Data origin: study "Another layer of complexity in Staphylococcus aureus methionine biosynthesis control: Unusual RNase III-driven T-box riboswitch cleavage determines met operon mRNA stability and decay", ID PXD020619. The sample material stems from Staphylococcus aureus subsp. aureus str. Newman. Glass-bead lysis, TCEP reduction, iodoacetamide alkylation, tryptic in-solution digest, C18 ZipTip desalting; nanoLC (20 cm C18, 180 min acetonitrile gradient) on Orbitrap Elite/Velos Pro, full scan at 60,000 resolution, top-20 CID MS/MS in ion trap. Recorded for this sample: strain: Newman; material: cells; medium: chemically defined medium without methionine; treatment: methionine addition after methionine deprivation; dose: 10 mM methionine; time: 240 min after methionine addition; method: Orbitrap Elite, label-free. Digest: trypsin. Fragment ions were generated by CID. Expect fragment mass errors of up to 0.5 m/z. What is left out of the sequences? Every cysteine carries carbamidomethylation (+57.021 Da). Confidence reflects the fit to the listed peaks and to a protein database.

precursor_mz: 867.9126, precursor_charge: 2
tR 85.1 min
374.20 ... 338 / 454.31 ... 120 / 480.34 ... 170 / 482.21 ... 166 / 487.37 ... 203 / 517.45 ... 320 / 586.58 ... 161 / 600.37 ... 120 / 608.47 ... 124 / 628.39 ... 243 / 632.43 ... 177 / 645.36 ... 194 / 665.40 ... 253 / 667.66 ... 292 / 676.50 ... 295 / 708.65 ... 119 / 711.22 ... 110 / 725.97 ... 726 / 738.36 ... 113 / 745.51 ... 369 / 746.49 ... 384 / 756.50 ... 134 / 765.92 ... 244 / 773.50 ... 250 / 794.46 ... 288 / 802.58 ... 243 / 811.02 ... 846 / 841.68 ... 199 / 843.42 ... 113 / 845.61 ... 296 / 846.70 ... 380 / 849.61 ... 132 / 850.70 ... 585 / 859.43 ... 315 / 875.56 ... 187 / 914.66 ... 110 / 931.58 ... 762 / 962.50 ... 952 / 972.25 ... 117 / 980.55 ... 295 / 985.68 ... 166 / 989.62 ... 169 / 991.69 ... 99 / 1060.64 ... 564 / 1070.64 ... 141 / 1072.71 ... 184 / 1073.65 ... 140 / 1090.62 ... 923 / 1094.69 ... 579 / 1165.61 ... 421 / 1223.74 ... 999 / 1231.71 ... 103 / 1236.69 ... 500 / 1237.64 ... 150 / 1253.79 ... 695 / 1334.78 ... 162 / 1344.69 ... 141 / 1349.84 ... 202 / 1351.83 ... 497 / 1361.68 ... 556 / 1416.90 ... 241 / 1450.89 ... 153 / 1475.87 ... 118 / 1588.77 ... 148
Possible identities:
1) GFNYYQSECVINLK, probability 99%
Mods: only the fixed ones; Molecular formula: C78H115N19O24S; Calculated monoisotopic mass: 1733.8083 Da; Intensity explained: 35%; Bond coverage: 10 of 13; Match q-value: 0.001; Protein: Uncharacterized protein (NWMN_1289, A0A0H3K8G8); Residues: 15-28; Species: Staphylococcus aureus; Residues whose order the peaks leave open: G1-F2, N3-Y4, N12-L13
Interpreted peaks: y3 at 374.20; a4 at 454.31; b4 at 482.21; y4 at 487.37; y5 at 586.58; b5-NH3 at 628.39; b5 at 645.36; y6 at 746.49; b6-NH3 at 756.50; y12^2 at 765.92; b6 at 773.50; b7-NH3 at 843.42; y7 at 875.56; y8 at 962.50; y9 at 1090.62; y10-NH3 at 1236.69; y10-NH3 iso1 at 1237.64; y10 at 1253.79; b11-NH3 at 1344.69; b11 at 1361.68; b13 at 1588.77